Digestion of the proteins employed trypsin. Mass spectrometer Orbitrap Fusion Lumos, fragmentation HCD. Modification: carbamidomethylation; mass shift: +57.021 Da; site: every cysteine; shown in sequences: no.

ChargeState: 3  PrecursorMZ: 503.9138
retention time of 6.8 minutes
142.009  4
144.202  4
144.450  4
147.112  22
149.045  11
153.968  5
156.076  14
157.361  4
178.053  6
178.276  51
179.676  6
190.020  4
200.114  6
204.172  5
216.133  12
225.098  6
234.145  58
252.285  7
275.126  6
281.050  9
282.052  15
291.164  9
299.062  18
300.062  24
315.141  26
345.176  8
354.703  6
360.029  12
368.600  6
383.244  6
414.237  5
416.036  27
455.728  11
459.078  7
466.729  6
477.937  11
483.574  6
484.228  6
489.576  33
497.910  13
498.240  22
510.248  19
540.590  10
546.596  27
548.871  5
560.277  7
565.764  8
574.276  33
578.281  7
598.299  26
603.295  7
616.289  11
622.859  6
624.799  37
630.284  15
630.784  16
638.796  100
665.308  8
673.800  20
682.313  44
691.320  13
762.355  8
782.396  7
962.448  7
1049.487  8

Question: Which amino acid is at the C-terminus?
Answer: It is lysine (K).

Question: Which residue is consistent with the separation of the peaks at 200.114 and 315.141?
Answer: Gap: 115.027 | Match: aspartate (D) | Residue mass: 115.027

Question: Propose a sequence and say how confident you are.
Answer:
1. (carb)-RDSRVSTSSQESK (very likely, 85%)
2. none of these (long shot, 15%)

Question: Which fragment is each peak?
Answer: 147.112 is y1+, 234.145 is y2+, 578.281 is y5+, 665.308 is y6+, 598.299 is y11++, 200.114 is b1+, 315.141 is b2+, 466.729 is b8++, 510.248 is b9++, 574.276 is b10++, 638.796 is b11++, 682.313 is b12++, 216.133 is y2-H2O+, 345.176 is y3-H2O+, 565.764 is b10-NH3++, 630.284 is b11-NH3++, 673.800 is b12-NH3++, 497.910 is prec-H2O+++, 498.240 is prec-NH3+++, 630.784 is b11-NH3++ isotope

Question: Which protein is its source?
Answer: Zinc finger CCCH domain-containing protein 14 (ZC3H14, Q6PJT7, Homo sapiens), residues 127 to 139.

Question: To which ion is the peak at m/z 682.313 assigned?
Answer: m/z 682.313 is labelled b12++, which refers to the first 12 residues (RDSRVSTSSQES), charge 2+.

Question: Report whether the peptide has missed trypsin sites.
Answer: Cleavage did not occur after R1 and R4; the total is 2.

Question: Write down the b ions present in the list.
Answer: b1, b2, b8, b9, b10, b11 and b12.